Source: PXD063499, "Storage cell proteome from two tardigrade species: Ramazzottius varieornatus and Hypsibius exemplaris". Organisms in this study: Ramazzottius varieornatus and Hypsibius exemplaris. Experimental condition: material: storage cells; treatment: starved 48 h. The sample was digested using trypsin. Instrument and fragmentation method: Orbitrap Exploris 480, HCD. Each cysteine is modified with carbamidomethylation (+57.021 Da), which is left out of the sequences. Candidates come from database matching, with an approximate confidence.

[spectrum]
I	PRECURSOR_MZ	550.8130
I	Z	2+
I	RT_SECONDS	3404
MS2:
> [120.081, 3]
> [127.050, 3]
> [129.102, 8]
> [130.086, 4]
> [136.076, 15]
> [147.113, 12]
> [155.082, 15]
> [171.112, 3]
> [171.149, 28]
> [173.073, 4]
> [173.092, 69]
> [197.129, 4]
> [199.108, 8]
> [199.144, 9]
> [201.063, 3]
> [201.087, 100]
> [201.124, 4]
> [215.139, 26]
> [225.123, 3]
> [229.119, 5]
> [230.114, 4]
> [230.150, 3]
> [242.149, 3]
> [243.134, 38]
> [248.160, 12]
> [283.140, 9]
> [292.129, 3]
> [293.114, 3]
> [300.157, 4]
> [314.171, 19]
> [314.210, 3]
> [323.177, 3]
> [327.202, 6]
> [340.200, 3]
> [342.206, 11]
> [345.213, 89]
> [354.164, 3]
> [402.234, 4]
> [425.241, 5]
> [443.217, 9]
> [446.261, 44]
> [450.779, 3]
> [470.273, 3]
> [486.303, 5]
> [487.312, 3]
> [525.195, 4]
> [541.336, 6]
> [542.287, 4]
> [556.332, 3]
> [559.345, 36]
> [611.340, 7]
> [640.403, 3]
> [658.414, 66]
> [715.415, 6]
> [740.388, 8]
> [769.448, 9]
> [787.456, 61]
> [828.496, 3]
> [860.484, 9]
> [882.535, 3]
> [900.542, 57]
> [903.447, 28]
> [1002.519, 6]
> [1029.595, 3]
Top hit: AELEVITPTK
Estimated probability: 0.99
Mods: none
Calculated mass: 1099.6125 Da
Bonds covered: 8 of 9
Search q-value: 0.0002
Protein match: transketolase (RvY_05085-1, A0A1D1V0K1)
Residues: 302-311
Measured neutral mass: 1099.611 Da
Fragment annotation:
129.102,y1-H2O
130.086,y1-NH3
147.113,y1
171.112,internal TP-CO
173.092,a2
197.129,internal IT-H2O
199.108,internal TP
201.087,b2
201.124,internal EV-CO
215.139,internal IT
225.123,internal EL-H2O
229.119,internal EV
230.150,y2-H2O
243.134,internal EL
248.160,y2
300.157,internal TPT
314.171,b3
314.210,internal VIT
327.202,y3-H2O
345.213,y3
443.217,b4
446.261,y4
450.779,y8++
541.336,y5-H2O
542.287,b5
559.345,y5
640.403,y6-H2O
658.414,y6
769.448,y7-H2O
787.456,y7
882.535,y8-H2O
900.542,y8